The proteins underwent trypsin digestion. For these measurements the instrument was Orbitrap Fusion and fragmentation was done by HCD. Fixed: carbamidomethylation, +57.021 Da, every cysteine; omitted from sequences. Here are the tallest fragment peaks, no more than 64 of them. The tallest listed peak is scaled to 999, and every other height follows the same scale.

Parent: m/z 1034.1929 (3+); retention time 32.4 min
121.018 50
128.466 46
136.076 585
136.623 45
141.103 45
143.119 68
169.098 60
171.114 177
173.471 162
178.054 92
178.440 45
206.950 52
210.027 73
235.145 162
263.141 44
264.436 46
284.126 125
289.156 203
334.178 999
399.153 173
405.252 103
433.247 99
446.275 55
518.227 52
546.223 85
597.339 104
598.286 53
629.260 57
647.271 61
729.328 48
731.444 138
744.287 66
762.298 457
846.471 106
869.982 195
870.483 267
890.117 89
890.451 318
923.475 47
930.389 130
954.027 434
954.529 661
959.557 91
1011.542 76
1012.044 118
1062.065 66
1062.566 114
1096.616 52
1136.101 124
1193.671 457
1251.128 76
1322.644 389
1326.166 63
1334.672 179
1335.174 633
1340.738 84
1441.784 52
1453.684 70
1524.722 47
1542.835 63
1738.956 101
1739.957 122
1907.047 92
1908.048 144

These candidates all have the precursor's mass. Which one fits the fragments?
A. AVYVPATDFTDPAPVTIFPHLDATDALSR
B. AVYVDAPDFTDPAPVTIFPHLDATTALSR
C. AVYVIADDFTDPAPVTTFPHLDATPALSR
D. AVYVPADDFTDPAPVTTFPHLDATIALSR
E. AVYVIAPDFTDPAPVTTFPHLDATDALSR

AVYVPADDFTDPAPVTTFPHLDATIALSR, choice D. Matched b and y fragment ions: 5 for A, 13 for B, 5 for C, 20 for D and 5 for E.

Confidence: confident
Identified fragments: {"imm Y": 136.076, "int PA-CO": 141.103, "a2": 143.119, "int PA": 169.098, "b2": 171.114, "int VY-CO": 235.145, "int VY": 263.141, "int PAD": 284.126, "b3": 334.178, "int PADD": 399.153, "a4": 405.252, "b4": 433.247, "y4": 446.275, "int PADDF": 546.223, "y11 2+": 597.339, "int PADDFT": 647.271, "y7": 731.444, "y8": 846.471, "y16 2+": 869.982, "y16 2+ M+1": 870.483, "y18 2+": 954.027, "y18 2+ M+1": 954.529, "y9": 959.557, "y19 2+": 1011.542, "y19 2+ M+1": 1012.044, "y20 2+": 1062.065, "y20 2+ M+1": 1062.566, "y10": 1096.616, "y11": 1193.671, "y25-NH3 2+": 1326.166, "y25 2+": 1334.672, "y12": 1340.738, "y13": 1441.784, "y14": 1542.835, "y16": 1738.956, "y16 M+1": 1739.957, "y18": 1907.047, "y18 M+1": 1908.048}